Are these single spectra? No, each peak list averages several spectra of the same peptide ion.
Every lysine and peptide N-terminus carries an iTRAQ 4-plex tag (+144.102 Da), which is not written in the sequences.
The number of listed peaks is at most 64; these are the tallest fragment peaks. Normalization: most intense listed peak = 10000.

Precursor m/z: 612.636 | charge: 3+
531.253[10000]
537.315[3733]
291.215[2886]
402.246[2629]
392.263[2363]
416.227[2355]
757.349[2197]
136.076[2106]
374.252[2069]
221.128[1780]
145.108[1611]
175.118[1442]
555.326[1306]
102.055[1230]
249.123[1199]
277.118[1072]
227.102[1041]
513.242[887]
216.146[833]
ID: AAEDPEFETFYTK 99%
Mods: only the fixed ones | Chemical formula: C79[13C]6H122N16[15N]2O27 | Calculated monoisotopic mass: 1834.8869 Da | Matched intensity: 90% | Backbone bonds with an ion: 7 of 12 | Taxon: Arabidopsis thaliana | Order not shown by the fragments: A2-E3, P5-E6, F7-F10
Peak labels: imm E at 102.055, imm Y at 136.076, tag ion at 145.108, b1 at 216.146, int TF-28 at 221.128, int PE at 227.102, int TF at 249.123, int EF at 277.118, y1 at 291.215, y2-18 at 374.252, y2 at 392.263, b3 at 416.227, b4-18 at 513.242, b4 at 531.253, y3-18 at 537.315, y3 at 555.326, b6 at 757.349

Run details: The sample was prepared from Arabidopsis thaliana. The method of fragmentation was HCD.